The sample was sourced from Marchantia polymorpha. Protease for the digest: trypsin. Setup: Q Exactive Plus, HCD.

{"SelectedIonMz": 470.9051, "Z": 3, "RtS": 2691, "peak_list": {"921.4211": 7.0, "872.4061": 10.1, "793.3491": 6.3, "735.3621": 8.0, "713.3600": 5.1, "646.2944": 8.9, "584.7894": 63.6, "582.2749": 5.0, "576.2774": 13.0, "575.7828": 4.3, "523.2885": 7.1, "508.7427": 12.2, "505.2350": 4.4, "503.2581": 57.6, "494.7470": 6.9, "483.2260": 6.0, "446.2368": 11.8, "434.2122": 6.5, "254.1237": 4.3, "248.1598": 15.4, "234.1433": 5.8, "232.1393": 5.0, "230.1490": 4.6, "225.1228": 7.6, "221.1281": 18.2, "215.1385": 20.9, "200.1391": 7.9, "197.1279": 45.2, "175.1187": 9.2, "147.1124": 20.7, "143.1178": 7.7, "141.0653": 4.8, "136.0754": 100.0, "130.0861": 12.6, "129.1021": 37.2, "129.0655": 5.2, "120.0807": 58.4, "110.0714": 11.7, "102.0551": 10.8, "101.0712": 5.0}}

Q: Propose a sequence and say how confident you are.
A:
#1 ELYNRPDFQTK - confident, 99%

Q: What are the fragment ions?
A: 136.0754 = Y immonium, 584.7894 = y9 2+, 120.0807 = F immonium, 503.2581 = y8 2+, 129.1021 = y1-H2O, 215.1385 = a2, 147.1124 = y1, 248.1598 = y2, 576.2774 = y9-NH3 2+, 130.0861 = y1-NH3, 446.2368 = y7 2+, 102.0551 = a1, 735.3621 = y6, 225.1228 = b2-H2O, 523.2885 = y4, 494.7470 = y8-NH3 2+, 434.2122 = YNR internal, 483.2260 = NRPD internal, 582.2749 = b9 2+, 101.0712 = Q immonium, 230.1490 = y2-H2O, 575.7828 = y9-H2O 2+

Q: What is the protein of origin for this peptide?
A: YTH domain-containing protein (Mp_1g00140, A0AAF6AJV1), residues 447 to 457; number of other genes with the same peptide: 1.